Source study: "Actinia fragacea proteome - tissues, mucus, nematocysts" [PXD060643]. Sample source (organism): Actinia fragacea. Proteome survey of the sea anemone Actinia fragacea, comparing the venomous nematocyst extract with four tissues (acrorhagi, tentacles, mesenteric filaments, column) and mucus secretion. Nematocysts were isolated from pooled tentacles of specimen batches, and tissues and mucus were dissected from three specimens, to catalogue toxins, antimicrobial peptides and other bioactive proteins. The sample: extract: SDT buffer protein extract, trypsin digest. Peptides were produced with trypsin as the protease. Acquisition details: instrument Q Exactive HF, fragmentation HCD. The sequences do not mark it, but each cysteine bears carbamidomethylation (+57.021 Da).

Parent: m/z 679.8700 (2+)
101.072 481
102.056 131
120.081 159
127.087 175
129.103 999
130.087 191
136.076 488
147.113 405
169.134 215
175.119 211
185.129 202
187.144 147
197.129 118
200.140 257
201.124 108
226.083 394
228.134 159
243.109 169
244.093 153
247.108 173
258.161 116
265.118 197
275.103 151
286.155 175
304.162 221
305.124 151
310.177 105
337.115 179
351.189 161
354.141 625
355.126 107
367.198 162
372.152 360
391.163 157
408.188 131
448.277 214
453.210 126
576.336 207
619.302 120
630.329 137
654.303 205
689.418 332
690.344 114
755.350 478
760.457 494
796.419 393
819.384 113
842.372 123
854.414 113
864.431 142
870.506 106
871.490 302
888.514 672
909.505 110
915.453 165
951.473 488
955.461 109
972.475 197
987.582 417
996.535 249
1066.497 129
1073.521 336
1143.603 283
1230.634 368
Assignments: y1 147.113, y2 310.177, y3 367.198, y8 796.419, y9 909.505, y10 996.535, y11 1143.603, y12 1230.634, y1-H2O 129.103, y1-NH3 130.087, immonium F 120.081, immonium Y 136.076
Hits:
1) KSFSISTGALGYK - 99%
Mods: none
Elemental formula: C62H99N15O19
Calculated mass: 1357.7242 Da
Precursor mass error: +0.9 ppm
Share of listed intensity explained: 25%
Cleavages seen: 8 of 12
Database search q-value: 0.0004
Protein match: Uncharacterized protein LOC116300680 isoform X1 (LOC116300680, A0A6P8IFD1)
Probably co-isolated: ENQVQALQTSLK/2 at m/z 679.87, with b2 244.093, b3 372.152, y4 448.277, y5 576.336, y6 689.418, y7 760.457, y8 888.514, y9 987.582